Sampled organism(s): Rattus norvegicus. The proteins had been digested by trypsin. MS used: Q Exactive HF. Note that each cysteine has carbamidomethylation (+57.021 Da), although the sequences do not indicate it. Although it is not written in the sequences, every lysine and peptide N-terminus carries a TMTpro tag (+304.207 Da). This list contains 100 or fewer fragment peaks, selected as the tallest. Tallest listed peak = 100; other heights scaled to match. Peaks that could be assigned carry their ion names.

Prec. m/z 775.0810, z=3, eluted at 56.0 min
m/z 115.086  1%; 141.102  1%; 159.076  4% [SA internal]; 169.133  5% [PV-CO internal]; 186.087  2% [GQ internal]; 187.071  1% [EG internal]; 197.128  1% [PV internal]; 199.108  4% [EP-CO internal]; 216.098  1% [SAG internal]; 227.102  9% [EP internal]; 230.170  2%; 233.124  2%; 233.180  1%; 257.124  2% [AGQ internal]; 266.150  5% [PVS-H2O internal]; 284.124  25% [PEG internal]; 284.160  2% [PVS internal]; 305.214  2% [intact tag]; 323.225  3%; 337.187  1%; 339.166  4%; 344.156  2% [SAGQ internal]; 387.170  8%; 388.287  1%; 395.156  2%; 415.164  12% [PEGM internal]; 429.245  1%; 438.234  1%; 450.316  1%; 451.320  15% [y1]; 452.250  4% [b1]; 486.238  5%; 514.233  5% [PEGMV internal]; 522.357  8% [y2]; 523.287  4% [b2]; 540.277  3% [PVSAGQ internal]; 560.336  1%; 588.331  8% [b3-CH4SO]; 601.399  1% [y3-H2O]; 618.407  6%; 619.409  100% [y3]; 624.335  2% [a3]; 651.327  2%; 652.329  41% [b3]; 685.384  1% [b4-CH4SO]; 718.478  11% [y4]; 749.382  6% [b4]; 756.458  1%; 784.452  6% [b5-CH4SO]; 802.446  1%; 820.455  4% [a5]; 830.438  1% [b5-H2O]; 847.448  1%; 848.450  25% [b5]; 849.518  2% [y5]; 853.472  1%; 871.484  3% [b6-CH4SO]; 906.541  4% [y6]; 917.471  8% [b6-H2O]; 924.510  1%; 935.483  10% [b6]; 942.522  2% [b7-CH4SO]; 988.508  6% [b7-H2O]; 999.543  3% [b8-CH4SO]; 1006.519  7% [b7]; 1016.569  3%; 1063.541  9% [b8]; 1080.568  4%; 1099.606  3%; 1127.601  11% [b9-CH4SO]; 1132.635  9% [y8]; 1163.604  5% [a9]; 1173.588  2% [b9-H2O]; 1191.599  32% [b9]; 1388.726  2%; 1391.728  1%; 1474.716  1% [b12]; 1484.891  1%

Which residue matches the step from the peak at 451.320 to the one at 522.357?
For a gap of 71.037, the match is alanine (A), with residue mass 71.037.

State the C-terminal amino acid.
Lysine (K)

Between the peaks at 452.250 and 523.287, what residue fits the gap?
The two peaks differ by 71.037; this matches alanine (A), residue mass 71.037.

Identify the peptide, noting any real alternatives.
M(+15.99)AEPVSAGQPEGMVPAK
Confidence: 0.99

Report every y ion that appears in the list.
y1, y2, y3, y4, y5, y6 and y8.

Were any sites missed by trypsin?
None present.

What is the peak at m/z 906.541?
m/z 906.541 is due to y6, that is, the last 6 residues (GMVPAK), charge 1+.

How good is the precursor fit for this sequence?
From the calculated m/z, 775.0809, an error of +0.1 ppm follows.